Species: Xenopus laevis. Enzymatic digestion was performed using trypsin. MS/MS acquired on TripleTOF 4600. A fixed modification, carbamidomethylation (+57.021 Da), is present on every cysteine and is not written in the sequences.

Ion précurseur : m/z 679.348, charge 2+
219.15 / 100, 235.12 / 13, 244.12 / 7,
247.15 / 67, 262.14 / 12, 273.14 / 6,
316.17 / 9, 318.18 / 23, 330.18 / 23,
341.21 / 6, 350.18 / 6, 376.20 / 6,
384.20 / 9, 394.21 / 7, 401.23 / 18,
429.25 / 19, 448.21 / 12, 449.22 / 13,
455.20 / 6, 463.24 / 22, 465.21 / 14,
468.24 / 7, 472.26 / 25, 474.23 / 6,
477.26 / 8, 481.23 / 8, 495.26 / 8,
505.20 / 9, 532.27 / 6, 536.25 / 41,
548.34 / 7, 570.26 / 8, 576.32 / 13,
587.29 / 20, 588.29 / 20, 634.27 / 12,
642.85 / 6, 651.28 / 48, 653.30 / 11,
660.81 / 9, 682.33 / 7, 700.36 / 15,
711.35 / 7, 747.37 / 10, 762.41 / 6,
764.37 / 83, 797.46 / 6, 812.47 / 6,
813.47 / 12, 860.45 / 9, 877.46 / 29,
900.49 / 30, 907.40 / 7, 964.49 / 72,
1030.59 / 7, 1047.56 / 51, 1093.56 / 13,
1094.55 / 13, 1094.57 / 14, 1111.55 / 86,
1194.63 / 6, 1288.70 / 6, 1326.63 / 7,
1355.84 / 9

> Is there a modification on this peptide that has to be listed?
Yes, it bears oxidation on M9.

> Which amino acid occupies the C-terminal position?
Lysine (K)

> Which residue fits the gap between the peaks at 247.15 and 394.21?
The observed gap, 147.06, agrees with the residue mass of phenylalanine (F), 147.07.

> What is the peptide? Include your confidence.
FVFSLLDAM(ox)NGK [99%]

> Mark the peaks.
318.18 y3+
465.21 y4+
536.25 y5+
651.28 y6+
764.37 y7+
877.46 y8+
964.49 y9+
1111.55 y10+
247.15 b2+
394.21 b3+
472.26 y5-CH4SO+
700.36 y7-CH4SO+
900.49 y9-CH4SO+
474.23 y9-NH3++
1047.56 y10-CH4SO+
1093.56 y10-H2O+
1094.55 y10-NH3+
376.20 b3-H2O+
463.24 b4-H2O+
576.32 b5-H2O+
219.15 a2+
1094.57 y10-H2O+ iso1